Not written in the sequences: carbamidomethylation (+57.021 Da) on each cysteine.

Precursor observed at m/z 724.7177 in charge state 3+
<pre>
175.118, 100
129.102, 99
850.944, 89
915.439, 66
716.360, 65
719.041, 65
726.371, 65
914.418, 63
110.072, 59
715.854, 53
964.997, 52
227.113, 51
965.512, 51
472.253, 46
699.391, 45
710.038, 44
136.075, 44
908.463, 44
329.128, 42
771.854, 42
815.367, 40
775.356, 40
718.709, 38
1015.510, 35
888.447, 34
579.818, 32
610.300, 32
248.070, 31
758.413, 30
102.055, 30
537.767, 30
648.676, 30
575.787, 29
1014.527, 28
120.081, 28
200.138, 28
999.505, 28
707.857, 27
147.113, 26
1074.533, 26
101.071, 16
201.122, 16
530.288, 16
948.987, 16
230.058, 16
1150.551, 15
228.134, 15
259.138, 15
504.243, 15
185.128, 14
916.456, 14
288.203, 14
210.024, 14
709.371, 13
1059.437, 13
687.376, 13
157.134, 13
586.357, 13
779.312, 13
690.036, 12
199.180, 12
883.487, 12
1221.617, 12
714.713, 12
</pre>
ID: SRLDSSELLRQEANTPVTR [99%]
Chemical formula: C89H154N30O33
Calculated monoisotopic mass: 2171.1295 Da
Share of listed intensity explained: 39%
Species: Homo sapiens
Neutral mass: 2171.131 Da
Explained peaks:
m/z 101.071: imm. Q
m/z 102.055: imm. E
m/z 175.118: y1
m/z 227.113: b2-NH3
m/z 228.134: y4-NH3^2+
m/z 259.138: y2-NH3
m/z 472.253: b4
m/z 687.376: y6
m/z 699.391: y12^2+
m/z 707.857: b12^2+
m/z 718.709: precursor-H2O^3+
m/z 719.041: precursor-NH3^3+
m/z 758.413: y7
m/z 775.356: b7
m/z 850.944: b15^2+
m/z 888.447: b8
m/z 908.463: y16^2+
m/z 948.987: b17^2+
m/z 964.997: y17^2+
m/z 999.505: b18^2+
m/z 1015.510: y9

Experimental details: Sample: Homo sapiens. Conditions of this sample: material: ejaculated spermatozoa. Peptides were produced with trypsin as the protease. Acquired with HCD fragmentation.